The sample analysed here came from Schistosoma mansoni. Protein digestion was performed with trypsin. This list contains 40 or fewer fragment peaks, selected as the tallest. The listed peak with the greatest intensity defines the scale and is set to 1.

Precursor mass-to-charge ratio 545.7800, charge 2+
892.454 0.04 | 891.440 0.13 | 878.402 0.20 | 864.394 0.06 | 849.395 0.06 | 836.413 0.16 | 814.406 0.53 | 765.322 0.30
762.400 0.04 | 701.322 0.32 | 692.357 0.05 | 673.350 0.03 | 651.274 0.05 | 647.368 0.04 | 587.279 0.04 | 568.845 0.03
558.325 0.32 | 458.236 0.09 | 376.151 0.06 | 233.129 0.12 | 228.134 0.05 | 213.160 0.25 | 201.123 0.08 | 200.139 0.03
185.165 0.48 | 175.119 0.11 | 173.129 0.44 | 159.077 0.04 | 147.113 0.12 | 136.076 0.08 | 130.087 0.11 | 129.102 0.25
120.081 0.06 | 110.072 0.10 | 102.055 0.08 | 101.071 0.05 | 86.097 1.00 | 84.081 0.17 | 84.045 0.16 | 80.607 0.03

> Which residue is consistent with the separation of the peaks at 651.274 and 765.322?
The residue mass of asparagine (N) is 114.043, which matches the gap of 114.048.

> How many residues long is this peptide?
9 residues in total.

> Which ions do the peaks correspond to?
175.119 -> y1; 651.274 -> y5; 765.322 -> y6; 878.402 -> y7; 213.160 -> b2; 458.236 -> y4-CH4SO; 587.279 -> y5-CH4SO; 701.322 -> y6-CH4SO; 814.406 -> y7-CH4SO; 185.165 -> a2; 84.045 -> E-H2O immonium; 86.097 -> L/I immonium; 102.055 -> E immonium

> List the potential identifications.
#1 VIINEAM(ox)ER 95%